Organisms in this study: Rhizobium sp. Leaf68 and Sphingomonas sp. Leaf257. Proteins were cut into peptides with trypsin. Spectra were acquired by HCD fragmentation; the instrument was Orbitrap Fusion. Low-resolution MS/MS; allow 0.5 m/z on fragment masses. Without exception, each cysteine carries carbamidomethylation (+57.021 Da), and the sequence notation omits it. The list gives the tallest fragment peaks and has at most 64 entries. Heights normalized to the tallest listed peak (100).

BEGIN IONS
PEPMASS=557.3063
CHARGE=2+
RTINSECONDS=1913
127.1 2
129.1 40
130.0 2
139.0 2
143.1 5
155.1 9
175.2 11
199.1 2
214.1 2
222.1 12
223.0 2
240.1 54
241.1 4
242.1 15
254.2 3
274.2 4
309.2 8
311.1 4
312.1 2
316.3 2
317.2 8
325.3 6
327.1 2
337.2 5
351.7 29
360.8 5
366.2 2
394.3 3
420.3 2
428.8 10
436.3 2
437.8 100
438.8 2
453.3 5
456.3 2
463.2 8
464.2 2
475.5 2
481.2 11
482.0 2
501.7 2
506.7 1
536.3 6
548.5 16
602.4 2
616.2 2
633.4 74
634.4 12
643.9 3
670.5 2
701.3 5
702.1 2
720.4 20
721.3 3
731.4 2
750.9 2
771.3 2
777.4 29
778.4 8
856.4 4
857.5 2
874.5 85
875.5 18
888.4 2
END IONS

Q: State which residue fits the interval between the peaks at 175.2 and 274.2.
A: gap=99.0; residue=valine (V); residue mass=99.1

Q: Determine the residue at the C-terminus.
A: The residue is arginine (R).

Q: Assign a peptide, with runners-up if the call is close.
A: (pyro)-QKPGSPVYVR
Reliability: confident
Also possible: -

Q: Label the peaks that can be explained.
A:
y1 175.2
b2-H2O 222.1
b2 240.1
y2 274.2
a3 309.2
y5++ 317.2
b3 337.2
y6-H2O++ 351.7
y6++ 360.8
b4 394.3
y8-H2O++ 428.8
y8++ 437.8
a5 453.3
b5-H2O 463.2
b5 481.2
y4 536.3
parent-H2O++ 548.5
y5 633.4
y5 isotope 634.4
y6 720.4
y6 isotope 721.3
y7 777.4
y7 isotope 778.4
y8-H2O 856.4
y8 874.5
y8 isotope 875.5

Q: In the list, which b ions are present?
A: b2, b3, b4 and b5.

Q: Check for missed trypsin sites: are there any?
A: It has none.